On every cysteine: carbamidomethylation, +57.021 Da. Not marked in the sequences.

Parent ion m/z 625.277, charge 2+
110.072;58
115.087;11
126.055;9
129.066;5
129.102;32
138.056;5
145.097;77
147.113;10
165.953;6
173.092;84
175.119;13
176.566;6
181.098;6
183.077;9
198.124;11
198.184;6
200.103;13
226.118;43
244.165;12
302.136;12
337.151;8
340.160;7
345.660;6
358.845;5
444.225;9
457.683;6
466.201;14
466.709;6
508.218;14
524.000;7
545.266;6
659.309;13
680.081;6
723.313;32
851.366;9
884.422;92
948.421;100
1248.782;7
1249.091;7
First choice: TAEPQNTGM[+15.9949]ER
Match confidence: 99%
Calculated monoisotopic mass: 1248.5405 Da | Bond coverage: 6 of 10 | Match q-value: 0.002 | Protein match: 26S proteasome non-ATPase regulatory subunit 4 (LOC118281767, A0A2H1X328) | Residues: 253-263 | Protein's organism: Spodoptera frugiperda | Precursor neutral mass: 1248.539 Da | Residues whose order the peaks leave open: T1-A2, N6-T7, G8-E10
Ions assigned: 175.119: y1, 508.218: y4, 723.313: y6, 851.366: y7, 948.421: y8, 173.092: b2, 302.136: b3, 545.266: y5-CH4SO, 659.309: y6-CH4SO, 884.422: y8-CH4SO, 466.201: y8-NH3++, 145.097: a2, 198.124: int PQ-CO, 226.118: int PQ, 340.160: int PQN

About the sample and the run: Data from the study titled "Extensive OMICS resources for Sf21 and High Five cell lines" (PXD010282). Species listed for the study: Spodoptera frugiperda and Trichoplusia ni. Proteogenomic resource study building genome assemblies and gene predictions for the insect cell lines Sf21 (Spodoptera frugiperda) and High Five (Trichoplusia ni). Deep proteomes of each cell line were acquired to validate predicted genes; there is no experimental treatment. Sample conditions: strain: Sf21; material: cells; extract: tryptic peptides, high pH reversed-phase prefractionated; method: MaxQuant Andromeda peak list, HCD FTMS. Peptides were produced with trypsin as the protease. Fragment m/z values are singly charged equivalents where a charge could be assigned, and as recorded otherwise.